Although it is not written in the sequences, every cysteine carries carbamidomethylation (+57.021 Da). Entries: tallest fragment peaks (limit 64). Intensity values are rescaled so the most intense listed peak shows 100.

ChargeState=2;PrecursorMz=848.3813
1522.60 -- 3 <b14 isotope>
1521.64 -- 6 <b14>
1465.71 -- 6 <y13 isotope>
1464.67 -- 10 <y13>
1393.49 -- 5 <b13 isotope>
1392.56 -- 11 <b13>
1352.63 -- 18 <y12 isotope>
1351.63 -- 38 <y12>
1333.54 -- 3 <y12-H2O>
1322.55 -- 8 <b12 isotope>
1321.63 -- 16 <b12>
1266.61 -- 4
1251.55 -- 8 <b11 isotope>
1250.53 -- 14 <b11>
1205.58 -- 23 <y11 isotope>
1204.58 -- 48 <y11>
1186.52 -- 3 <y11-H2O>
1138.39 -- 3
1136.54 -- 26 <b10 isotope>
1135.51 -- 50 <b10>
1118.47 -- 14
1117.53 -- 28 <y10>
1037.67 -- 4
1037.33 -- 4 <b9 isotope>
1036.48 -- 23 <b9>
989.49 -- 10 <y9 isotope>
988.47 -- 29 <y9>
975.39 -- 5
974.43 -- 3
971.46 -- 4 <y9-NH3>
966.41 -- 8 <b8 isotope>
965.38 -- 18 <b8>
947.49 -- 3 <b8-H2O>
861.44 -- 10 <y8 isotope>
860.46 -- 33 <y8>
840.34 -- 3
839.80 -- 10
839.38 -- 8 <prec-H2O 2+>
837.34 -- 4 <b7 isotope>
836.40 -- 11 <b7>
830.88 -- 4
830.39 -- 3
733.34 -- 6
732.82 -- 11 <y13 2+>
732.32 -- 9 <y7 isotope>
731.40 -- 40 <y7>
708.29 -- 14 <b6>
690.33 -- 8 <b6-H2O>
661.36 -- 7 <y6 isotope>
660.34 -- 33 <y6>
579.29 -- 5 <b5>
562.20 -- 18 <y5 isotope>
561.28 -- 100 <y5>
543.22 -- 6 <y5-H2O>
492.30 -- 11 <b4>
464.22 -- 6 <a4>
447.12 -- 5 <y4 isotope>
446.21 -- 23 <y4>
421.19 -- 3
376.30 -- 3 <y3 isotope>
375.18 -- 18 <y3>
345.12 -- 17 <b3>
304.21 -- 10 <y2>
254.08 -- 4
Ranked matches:
- ACIFSEQEAVDAAER [0.99]
Mods: only the fixed ones
Mass error: -5.3 ppm
Cleavages seen: 13 of 14
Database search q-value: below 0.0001
Source protein: Acetyl-CoA carboxylase (AB1Y20_014521, A0AB34IBJ9)
Location: 255-269
Taxon: Prymnesium parvum
Measured neutral mass: 1694.748 Da
Order taken from the database: A1-C2

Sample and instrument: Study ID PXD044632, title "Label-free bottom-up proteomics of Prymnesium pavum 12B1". Taxonomy: Prymnesium parvum. Recorded for this sample: strain: 12B1; material: lyophilized cell pellet; extract: tryptic peptides (urea/SDS lysate). enzyme=trypsin. The mass spectrometer used was Orbitrap Fusion, with CID as the fragmentation method. The fragment scans are low resolution (about ±0.5 m/z).